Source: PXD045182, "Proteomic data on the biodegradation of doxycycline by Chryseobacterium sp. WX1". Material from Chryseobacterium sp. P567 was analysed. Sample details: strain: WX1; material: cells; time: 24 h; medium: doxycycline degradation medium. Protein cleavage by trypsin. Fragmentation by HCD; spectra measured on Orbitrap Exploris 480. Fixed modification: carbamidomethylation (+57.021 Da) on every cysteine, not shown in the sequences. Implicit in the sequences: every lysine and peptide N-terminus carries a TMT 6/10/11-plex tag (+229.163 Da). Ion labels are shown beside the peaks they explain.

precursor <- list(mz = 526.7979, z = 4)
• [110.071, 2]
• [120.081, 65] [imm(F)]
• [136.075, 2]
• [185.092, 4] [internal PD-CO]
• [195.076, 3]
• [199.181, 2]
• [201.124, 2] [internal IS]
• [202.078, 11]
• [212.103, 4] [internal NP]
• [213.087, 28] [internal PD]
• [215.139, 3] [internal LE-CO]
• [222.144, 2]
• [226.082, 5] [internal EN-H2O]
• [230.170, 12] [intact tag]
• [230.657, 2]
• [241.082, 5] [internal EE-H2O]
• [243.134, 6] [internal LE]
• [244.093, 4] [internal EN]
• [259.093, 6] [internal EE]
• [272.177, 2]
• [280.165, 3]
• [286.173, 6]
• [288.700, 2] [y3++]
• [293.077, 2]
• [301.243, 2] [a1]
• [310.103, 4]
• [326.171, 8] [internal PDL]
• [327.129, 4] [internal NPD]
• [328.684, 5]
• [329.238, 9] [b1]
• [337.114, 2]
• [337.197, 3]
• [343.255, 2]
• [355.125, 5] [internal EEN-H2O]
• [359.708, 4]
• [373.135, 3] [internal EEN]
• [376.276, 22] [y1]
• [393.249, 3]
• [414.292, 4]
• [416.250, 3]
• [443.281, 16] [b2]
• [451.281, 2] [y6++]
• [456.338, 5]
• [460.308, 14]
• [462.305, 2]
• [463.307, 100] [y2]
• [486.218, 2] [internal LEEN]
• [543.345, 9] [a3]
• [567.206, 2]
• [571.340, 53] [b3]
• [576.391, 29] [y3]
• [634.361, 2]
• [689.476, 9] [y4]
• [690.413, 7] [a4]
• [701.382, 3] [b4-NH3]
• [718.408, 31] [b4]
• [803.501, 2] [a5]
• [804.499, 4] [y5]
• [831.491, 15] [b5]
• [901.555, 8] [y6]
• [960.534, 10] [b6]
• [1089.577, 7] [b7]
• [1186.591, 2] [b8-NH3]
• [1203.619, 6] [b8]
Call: VNQFLEENPDLISK
Match confidence: almost certain
Runners-up: -
Error: +0.3 ppm; Matched intensity: 85%; Protein: N-acetyl-alpha-D-glucosaminyl L-malate synthase BshA (bshA, A0AAJ1VKR5); Precursor neutral mass: 2103.162 Da